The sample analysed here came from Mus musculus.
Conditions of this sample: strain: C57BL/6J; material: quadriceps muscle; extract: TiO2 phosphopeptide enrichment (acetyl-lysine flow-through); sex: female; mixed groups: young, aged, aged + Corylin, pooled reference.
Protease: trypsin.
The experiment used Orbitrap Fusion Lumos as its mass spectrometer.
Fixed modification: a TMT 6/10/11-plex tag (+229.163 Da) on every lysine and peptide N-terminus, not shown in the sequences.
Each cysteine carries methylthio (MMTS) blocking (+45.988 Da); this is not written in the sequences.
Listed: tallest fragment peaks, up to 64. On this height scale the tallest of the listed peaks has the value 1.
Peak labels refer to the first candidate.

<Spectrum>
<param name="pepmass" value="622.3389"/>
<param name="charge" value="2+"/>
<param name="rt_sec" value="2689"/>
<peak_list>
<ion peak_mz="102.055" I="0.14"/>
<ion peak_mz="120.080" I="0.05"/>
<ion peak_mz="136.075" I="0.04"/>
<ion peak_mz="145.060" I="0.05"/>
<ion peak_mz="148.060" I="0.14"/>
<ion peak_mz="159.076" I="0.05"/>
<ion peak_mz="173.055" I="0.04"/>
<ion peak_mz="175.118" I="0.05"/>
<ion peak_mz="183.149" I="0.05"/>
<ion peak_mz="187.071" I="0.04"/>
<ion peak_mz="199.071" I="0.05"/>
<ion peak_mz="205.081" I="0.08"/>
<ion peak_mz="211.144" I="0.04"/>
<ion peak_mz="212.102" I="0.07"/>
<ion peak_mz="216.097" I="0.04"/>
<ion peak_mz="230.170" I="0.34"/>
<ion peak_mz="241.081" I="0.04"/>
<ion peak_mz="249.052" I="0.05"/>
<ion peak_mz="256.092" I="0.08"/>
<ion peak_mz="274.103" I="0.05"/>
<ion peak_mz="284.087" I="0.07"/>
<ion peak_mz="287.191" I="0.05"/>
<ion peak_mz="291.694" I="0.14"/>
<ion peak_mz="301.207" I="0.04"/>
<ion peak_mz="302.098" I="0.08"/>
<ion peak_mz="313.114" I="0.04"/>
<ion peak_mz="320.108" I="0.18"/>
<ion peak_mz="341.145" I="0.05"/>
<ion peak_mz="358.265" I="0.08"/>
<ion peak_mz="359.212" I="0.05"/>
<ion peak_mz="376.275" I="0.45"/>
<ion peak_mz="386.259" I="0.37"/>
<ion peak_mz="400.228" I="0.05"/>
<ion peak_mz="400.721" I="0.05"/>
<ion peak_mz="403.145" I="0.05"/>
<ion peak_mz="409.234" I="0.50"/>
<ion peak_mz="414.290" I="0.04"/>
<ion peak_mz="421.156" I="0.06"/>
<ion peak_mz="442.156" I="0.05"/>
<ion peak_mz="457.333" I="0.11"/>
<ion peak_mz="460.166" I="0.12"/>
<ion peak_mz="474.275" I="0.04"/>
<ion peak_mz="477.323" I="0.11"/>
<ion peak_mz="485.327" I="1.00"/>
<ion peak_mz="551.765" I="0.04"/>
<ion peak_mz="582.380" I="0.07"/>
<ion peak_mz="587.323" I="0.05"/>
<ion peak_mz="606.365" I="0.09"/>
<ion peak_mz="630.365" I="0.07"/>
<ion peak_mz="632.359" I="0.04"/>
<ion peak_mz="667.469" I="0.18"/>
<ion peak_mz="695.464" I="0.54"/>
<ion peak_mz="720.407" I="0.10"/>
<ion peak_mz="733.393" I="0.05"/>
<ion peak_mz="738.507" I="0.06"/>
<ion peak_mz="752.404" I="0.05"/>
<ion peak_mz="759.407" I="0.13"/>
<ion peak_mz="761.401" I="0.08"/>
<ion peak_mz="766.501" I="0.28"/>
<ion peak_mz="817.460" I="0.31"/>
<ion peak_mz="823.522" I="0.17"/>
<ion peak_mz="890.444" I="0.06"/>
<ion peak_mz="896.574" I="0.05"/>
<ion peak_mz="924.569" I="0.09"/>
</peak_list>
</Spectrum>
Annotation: imm E 102.055; DG-CO internal 145.060; y1+ 148.060; GT internal 159.076; DG internal 173.055; PL-CO internal 183.149; y2-H2O+ 187.071; y2+ 205.081; PL internal 211.144; cleaved tag 230.170; GTD-H2O internal 256.092; GTD internal 274.103; b1+ 287.191; y3-H2O+ 302.098; y3+ 320.108; a2+ 358.265; b2+ 386.259; y4-H2O+ 403.145; y4+ 421.156; a3+ 457.333; y5-H2O+ 460.166; b3+ 485.327; b4+ 582.380; a5+ 667.469; b5+ 695.464; a6+ 738.507; b6+ 766.501; b7+ 823.522; a8+ 896.574; b8+ 924.569
Putative peptide: GVVPLAGTDGE
Match confidence: 0.99
Modified residues: only the fixed ones
Error: -2.1 ppm
Share of listed intensity explained: 60%
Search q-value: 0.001
Protein: Fructose-bisphosphate aldolase C (Aldoc, P05063)
Residues: 112-122
Species: Mus musculus
Termini: one end was not made by the enzyme